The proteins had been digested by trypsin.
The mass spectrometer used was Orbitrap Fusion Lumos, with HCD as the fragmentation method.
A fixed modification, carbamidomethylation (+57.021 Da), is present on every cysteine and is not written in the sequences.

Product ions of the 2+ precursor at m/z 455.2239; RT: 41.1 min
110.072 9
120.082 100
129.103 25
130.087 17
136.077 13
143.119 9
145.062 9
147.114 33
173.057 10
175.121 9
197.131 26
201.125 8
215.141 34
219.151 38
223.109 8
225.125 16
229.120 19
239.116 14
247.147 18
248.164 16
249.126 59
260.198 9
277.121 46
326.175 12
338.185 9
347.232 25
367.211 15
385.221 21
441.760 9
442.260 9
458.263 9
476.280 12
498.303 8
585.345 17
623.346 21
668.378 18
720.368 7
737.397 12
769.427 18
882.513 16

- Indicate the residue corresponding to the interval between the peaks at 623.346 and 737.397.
  They sit 114.051 apart, and that matches asparagine (N) (residue mass 114.043).

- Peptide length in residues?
  A total of 8 residues.

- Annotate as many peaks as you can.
  147.114 (y1), 260.198 (y2), 347.232 (y3), 476.280 (y4), 623.346 (y5), 737.397 (y6), 173.057 (b2), 129.103 (y1-H2O), 130.087 (y1-NH3), 458.263 (y4-H2O), 720.368 (y6-NH3), 145.062 (a2), 120.082 (imm(F))

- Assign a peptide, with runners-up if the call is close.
  DGNFESLK
Confidence: near certain
Alternatives: -

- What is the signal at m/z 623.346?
  The identity of the m/z 623.346 peak is y5: the last 5 residues (FESLK), charge 1+.

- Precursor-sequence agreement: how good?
  The error is +10.2 ppm, given a calculated m/z of 455.2193.